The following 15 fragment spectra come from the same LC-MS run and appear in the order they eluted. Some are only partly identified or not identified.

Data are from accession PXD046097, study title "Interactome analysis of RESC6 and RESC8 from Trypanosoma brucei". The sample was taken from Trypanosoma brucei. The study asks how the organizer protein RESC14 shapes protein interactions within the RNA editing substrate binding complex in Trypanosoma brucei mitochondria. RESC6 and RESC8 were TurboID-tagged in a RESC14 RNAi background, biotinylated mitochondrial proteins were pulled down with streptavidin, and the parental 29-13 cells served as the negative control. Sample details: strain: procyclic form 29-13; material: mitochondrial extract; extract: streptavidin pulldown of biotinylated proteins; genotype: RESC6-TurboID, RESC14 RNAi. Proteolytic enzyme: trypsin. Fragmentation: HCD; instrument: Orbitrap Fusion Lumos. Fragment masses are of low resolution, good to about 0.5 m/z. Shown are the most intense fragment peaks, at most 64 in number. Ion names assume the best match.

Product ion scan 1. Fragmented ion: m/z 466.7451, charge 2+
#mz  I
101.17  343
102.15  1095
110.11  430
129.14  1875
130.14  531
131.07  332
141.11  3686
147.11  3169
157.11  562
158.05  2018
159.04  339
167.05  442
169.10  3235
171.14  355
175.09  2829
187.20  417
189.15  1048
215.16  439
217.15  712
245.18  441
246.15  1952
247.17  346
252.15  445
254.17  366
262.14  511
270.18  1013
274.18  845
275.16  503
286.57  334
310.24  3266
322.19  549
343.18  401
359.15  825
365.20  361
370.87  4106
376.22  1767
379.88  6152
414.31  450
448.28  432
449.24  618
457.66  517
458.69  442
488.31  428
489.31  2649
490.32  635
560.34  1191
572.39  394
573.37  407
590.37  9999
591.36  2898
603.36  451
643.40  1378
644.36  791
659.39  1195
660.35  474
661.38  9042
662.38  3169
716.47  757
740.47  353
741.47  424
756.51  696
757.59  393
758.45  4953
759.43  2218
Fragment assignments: y1-18 (157.11) | y1-17 (158.05) | y1 (175.09) | a2 (189.15) | b2 (217.15) | y2 (246.15) | y3 (359.15) | a6 (489.31) | y6 (560.34) | a8 (659.39) | y8 (716.47) | b9-18 (740.47) | b9 (758.45) | b9+i (759.43)
Leading candidate: SEVGGSGLAR
P(correct): 50%

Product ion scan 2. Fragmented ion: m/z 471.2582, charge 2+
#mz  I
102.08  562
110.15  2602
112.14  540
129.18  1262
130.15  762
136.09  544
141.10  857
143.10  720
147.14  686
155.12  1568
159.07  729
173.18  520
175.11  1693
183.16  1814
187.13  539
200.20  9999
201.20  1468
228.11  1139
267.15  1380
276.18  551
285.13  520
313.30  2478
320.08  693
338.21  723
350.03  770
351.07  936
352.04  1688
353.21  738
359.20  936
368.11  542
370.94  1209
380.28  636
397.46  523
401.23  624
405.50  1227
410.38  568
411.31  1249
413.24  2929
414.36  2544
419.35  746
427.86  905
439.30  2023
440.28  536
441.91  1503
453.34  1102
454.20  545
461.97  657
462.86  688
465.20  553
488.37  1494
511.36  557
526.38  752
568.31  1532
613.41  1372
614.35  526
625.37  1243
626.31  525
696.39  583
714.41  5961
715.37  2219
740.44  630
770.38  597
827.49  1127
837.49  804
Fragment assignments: immonium H (110.15) | y1-18 (129.18) | y1 (147.14) | a2 (200.20) | b2 (228.11) | y2 (276.18) | y3 (413.24) | b5-18 (511.36) | y4 (526.38) | y5 (613.41) | y5+i (614.35) | y6-18 (696.39) | y6 (714.41) | y6+i (715.37) | y7 (827.49)
Leading candidate: NITSIHEK
P(correct): 99%
Error: +4.3 ppm
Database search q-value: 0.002
Order taken from the database: none

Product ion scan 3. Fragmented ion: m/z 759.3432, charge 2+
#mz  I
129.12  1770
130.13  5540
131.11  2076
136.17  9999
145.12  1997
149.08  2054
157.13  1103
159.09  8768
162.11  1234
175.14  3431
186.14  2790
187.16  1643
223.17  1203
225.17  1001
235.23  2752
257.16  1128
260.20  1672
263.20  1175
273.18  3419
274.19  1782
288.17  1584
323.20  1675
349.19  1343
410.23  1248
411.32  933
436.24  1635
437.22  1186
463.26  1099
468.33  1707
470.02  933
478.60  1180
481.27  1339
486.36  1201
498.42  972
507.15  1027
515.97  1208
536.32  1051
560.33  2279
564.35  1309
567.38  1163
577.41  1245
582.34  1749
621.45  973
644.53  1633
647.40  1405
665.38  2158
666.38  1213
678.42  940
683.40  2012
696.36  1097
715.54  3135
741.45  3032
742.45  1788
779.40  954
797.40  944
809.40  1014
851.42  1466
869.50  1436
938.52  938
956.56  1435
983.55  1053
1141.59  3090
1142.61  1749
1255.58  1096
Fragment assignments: none
Leading candidate: no confident match

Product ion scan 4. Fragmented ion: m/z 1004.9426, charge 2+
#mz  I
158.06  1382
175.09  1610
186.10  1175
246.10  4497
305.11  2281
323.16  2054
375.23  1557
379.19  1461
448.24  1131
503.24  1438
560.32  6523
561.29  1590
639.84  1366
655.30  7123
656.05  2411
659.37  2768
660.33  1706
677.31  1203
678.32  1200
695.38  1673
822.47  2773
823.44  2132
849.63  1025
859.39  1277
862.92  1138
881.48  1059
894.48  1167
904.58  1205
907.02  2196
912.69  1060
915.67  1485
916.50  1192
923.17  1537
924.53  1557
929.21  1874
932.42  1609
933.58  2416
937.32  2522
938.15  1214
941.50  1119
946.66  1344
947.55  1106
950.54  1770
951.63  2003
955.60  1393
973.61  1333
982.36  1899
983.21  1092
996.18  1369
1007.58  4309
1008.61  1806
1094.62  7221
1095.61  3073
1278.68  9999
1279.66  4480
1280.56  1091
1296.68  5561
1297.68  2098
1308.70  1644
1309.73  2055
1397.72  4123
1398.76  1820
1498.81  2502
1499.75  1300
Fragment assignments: none
Leading candidate: unidentified

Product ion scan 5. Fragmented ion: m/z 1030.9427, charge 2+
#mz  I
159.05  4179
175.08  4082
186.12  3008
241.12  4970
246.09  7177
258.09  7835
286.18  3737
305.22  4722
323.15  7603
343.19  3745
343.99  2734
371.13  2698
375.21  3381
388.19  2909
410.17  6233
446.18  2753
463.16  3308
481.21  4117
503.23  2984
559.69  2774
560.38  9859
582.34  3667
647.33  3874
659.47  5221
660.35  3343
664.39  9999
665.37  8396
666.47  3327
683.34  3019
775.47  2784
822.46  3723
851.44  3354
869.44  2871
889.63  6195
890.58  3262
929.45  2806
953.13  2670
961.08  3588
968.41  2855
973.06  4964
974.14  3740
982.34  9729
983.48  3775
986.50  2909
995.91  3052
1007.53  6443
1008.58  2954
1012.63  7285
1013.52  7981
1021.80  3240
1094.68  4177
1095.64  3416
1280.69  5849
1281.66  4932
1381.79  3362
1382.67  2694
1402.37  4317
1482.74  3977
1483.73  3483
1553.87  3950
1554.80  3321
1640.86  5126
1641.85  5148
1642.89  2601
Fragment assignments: none
Leading candidate: unknown

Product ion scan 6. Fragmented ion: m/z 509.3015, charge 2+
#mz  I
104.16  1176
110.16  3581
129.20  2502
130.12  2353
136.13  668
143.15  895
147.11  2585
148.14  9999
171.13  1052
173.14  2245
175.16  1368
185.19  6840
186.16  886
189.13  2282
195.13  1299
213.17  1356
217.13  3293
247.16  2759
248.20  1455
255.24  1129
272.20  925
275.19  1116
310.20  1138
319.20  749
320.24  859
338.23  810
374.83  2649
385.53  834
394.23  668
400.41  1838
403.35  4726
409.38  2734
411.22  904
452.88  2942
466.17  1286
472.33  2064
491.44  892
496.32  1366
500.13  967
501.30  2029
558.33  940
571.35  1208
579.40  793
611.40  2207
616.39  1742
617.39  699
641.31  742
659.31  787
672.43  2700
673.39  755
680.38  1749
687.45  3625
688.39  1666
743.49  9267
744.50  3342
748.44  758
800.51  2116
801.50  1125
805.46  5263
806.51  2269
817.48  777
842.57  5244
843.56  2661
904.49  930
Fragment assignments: none
Leading candidate: no confident match

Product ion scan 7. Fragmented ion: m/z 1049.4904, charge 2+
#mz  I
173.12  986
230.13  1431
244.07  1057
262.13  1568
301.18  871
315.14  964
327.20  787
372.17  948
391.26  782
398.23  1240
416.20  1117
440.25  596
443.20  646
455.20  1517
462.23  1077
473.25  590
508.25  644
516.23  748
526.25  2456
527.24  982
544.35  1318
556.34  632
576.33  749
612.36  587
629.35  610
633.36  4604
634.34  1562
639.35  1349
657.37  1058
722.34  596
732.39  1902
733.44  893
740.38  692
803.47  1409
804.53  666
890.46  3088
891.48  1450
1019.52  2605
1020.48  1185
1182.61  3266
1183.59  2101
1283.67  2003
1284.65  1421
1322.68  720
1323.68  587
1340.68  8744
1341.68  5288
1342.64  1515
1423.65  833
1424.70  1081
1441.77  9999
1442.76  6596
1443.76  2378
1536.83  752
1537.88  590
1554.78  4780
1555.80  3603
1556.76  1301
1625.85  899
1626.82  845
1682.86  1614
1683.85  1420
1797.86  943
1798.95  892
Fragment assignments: none
Leading candidate: unassigned

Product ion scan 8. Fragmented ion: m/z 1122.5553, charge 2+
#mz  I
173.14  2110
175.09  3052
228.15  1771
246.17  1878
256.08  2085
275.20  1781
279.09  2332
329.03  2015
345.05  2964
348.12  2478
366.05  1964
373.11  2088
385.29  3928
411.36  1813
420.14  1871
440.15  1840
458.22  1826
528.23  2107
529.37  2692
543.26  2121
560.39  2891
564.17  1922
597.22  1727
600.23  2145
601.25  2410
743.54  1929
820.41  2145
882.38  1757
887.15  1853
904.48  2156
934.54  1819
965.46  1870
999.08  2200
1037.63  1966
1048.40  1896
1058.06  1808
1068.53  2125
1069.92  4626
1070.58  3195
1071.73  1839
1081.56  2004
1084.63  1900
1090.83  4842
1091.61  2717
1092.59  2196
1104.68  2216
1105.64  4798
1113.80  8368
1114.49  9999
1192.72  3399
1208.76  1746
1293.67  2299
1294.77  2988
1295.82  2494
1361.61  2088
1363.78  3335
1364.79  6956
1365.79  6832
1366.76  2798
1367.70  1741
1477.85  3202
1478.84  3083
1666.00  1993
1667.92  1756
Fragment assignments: none
Leading candidate: no peptide assigned

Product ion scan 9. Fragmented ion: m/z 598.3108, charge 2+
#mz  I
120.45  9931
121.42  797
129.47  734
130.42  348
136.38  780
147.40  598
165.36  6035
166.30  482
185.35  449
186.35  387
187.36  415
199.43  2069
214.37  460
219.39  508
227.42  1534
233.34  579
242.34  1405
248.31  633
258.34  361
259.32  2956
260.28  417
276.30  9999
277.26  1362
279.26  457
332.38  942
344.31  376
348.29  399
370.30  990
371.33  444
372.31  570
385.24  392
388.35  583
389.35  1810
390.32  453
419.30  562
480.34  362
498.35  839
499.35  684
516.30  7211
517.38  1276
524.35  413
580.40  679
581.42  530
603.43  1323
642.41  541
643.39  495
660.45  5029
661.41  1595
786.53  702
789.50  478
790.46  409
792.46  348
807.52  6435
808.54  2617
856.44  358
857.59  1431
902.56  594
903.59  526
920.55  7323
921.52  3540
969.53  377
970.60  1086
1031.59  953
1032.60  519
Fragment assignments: a2 (248.31) | y2-17 or b2-17 (259.32) | y2 (276.30) | b3-17 (372.31) | b3 (389.35) | b3+i (390.32) | y5-18 (642.41) | y5 (660.45) | y5+i (661.41) | y6-18 (789.50) | y6 (807.52) | y6+i (808.54) | y7 (920.55) | y7+i (921.52) | b8-18 (1031.59)
Leading candidate: KM[Oxidation]LM[Oxidation]ERVEK
P(correct): 25%

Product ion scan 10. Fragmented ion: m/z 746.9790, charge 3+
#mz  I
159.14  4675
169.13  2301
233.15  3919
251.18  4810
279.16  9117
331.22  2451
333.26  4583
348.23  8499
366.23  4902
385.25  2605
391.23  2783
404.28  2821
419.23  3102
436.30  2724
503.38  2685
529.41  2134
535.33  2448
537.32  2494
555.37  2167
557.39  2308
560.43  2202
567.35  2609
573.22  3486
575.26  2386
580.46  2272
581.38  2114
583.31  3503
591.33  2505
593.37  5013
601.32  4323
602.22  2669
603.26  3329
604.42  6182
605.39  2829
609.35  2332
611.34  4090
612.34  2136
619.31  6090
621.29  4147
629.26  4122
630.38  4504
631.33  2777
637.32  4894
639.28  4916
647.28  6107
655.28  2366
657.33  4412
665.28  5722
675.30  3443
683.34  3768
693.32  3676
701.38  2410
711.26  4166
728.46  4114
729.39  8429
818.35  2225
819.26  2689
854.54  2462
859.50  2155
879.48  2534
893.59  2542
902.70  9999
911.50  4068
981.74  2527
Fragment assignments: none
Leading candidate: no confident match

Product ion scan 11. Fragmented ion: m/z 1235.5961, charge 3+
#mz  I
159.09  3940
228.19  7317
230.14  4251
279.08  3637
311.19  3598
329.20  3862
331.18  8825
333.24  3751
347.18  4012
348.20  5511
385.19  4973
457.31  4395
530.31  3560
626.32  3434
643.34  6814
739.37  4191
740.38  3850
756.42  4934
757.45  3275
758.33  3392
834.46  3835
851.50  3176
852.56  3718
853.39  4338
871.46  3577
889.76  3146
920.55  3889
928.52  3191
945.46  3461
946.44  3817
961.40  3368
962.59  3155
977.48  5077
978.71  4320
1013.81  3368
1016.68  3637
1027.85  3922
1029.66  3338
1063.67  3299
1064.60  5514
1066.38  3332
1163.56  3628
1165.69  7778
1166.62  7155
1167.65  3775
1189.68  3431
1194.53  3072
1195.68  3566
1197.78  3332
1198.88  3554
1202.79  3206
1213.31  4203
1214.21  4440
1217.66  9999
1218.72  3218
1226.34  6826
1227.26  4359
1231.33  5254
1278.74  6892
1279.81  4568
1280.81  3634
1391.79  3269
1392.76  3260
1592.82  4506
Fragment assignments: none
Leading candidate: not identified

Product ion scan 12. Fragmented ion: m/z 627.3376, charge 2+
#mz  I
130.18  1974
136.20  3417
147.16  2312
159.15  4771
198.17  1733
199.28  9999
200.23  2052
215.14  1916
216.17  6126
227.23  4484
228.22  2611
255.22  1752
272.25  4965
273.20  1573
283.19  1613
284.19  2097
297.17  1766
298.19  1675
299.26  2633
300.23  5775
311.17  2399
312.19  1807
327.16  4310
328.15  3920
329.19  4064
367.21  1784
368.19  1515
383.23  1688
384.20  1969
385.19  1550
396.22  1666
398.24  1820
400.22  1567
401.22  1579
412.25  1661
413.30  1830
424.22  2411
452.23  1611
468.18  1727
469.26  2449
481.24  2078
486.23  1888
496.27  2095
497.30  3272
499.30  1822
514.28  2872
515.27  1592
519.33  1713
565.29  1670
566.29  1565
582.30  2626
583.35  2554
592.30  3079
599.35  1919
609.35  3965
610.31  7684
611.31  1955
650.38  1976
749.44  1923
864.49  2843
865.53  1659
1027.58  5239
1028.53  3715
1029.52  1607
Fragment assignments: y1-17 (130.18) | immonium Y (136.20) | y1 (147.16) | a2 (199.28) | b2 (227.23) | y8^2 (514.28) | y4 (519.33) | y5 (650.38) | y6 (749.44) | y7 (864.49) | y7+i (865.53) | y8 (1027.58) | y8+i (1028.53)
Leading candidate: LLYDVMC[Carbamidomethyl]IVK
P(correct): 90%
Error: +3.7 ppm
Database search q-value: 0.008
Order taken from the database: C7-V9

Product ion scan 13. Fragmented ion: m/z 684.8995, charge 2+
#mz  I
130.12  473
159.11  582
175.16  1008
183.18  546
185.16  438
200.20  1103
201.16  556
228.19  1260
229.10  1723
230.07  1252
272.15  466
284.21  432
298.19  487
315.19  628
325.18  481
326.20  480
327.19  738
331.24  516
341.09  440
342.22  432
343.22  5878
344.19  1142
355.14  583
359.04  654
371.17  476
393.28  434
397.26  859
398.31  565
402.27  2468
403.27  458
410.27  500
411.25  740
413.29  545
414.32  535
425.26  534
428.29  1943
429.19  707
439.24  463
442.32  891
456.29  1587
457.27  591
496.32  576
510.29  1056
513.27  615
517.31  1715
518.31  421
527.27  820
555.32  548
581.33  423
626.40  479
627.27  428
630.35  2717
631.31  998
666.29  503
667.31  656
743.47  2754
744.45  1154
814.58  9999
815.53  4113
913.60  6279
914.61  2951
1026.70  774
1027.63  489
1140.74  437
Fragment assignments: immonium W (159.11) | y1 (175.16) | b2-18 (183.18) | b3-17 (298.19) | b3 (315.19) | y2 (331.24) | b4-17 (397.26) | y6^2 (428.29) | y3-17 (442.32) | b5-17 (496.32) | b5 (513.27) | y8^2 (527.27)
Leading candidate: TVNVVPLWQRR with an M+1 precursor
P(correct): 25%
Close rivals: LSETHVFVLVPK, 20%; LSETHVFVLPVK, 5%

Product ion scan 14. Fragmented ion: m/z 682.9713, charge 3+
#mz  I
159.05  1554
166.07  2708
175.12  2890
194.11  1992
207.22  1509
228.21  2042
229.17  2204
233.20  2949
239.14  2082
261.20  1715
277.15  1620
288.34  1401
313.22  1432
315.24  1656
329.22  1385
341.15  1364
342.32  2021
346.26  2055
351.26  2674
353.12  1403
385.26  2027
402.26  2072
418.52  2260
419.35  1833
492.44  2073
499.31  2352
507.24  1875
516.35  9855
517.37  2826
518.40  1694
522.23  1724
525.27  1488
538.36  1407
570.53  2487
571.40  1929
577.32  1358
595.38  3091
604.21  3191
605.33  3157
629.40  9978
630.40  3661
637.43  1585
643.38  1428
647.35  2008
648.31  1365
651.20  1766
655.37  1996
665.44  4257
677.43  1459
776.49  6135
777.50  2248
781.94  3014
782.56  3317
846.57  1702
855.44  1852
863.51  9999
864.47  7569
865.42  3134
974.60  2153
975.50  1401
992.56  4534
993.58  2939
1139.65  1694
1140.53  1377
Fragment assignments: none
Leading candidate: unassigned

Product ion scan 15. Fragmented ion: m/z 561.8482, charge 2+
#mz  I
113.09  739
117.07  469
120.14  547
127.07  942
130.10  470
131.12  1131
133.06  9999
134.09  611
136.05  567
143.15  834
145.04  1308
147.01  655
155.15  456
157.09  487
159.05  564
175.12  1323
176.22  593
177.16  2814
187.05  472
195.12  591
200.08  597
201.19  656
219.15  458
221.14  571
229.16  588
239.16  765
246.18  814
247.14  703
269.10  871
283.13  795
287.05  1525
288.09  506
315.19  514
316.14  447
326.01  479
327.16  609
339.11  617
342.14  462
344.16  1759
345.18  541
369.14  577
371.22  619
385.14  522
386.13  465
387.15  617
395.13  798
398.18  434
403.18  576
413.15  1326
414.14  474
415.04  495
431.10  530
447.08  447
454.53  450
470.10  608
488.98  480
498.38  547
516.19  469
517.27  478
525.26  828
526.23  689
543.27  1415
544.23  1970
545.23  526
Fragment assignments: none
Leading candidate: none found